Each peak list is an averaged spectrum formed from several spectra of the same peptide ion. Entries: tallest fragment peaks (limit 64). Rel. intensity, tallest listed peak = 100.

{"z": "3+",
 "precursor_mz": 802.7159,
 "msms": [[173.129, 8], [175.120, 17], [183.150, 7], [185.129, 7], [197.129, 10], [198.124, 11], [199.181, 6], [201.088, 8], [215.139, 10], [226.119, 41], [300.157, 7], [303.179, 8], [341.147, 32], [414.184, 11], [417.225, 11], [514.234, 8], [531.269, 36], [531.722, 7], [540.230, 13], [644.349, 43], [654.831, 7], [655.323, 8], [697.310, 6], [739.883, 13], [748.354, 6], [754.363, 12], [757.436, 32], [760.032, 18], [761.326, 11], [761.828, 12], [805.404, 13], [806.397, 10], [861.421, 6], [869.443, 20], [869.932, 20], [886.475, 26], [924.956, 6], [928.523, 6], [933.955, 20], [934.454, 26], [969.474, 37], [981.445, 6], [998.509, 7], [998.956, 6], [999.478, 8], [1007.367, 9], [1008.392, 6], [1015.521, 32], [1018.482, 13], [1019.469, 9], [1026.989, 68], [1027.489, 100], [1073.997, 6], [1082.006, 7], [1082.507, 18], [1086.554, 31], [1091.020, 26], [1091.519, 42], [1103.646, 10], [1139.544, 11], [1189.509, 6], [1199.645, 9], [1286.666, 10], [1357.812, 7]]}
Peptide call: GAPQDAEQMGISLAEELLNNGAR with a sodium ion in place of a proton (+21.982 Da); the site is not settled 0.99
Protein's organism: Escherichia coli
Fragment ions: 175.120 -> y(1); 185.129 -> internal LA; 198.124 -> a(3); 201.088 -> internal AE; 226.119 -> b(3); 303.179 -> y(3); 341.147 -> internal PQD; 417.225 -> y(4); 514.234 -> y(5)-17; 531.269 -> y(5); 644.349 -> y(6); 757.436 -> y(7); 760.032 -> y(21)^3; 869.443 -> y(8)-17; 886.475 -> y(8); 924.956 -> y(17)-18^2; 933.955 -> y(17)^2; 934.454 -> y(17)^2 iso1; 969.474 -> y(18)^2; 1015.521 -> y(9); 1018.482 -> y(19)-17^2; 1026.989 -> y(19)^2; 1027.489 -> y(19)^2 iso1; 1082.006 -> y(20)-18^2; 1082.507 -> y(20)-17^2; 1086.554 -> y(10); 1091.020 -> y(20)^2; 1091.519 -> y(20)^2 iso1; 1139.544 -> y(21)^2; 1199.645 -> y(11); 1286.666 -> y(12)

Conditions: This one is from Escherichia coli. Fragmentation method: HCD.